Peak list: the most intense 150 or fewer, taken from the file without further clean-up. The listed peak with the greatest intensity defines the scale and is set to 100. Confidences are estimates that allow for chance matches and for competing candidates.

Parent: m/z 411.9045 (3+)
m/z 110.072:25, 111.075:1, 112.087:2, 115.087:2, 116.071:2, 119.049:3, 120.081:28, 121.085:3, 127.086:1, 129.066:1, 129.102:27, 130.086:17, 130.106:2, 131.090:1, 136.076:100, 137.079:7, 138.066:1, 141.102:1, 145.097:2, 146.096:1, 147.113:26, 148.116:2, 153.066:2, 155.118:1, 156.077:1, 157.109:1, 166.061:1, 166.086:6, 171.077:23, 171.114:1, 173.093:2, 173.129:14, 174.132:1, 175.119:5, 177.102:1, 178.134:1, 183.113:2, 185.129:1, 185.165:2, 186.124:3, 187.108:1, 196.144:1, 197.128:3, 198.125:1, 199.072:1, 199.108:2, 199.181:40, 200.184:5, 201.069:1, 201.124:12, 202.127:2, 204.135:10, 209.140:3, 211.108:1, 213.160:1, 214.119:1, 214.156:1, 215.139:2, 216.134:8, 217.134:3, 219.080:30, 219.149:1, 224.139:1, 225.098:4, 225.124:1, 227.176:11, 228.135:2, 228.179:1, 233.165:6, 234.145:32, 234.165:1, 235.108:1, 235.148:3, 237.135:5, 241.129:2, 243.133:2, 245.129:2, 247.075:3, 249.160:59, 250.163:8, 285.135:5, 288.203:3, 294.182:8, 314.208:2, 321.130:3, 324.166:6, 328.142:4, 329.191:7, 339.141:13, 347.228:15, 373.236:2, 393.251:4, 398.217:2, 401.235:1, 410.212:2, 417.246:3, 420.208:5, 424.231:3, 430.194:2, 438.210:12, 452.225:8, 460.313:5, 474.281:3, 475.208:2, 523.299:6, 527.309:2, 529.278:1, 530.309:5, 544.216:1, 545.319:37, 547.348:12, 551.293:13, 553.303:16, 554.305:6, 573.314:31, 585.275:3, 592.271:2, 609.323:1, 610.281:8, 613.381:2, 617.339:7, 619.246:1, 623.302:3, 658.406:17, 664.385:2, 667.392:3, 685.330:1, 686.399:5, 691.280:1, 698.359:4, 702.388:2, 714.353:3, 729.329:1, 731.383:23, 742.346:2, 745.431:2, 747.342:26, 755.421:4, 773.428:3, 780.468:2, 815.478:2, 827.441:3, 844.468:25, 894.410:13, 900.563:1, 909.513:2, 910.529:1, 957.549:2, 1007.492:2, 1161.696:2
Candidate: LYILNSHVFK
Estimated probability: 0.99
Mass error: -0.1 ppm
Cleavages seen: 8 of 9
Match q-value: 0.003
Measured neutral mass: 1232.692 Da
Residues whose order the peaks leave open: L1-Y2
Marked peaks:
147.11,y1
294.18,y2
393.25,y3
197.13,y3²⁺
530.31,y4
617.34,y5
731.38,y6
844.47,y7
957.55,y8
129.10,y1-H2O
130.09,y1-NH3
714.35,y6-NH3
827.44,y7-NH3
249.16,a2
321.13,int NSH-H2O
324.17,int SHV
339.14,int NSH
438.21,int NSHV
452.23,int LNSH
110.07,Imm-H
120.08,Imm-F
136.08,Imm-Y
111.08,Imm-H M+1
121.09,Imm-F M+1
130.11,y1-H2O M+1
131.09,y1-NH3 M+1
137.08,Imm-Y M+1
148.12,y1 M+1
250.16,a2 M+1

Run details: Organisms in this study: Spodoptera frugiperda and Trichoplusia ni. Sample details: strain: Sf21; material: cells; extract: tryptic peptides, high pH reversed-phase prefractionated; method: MaxQuant Andromeda peak list, HCD FTMS. Digest: trypsin. Where isotope peaks gave a fragment's charge, it was converted to its singly charged m/z.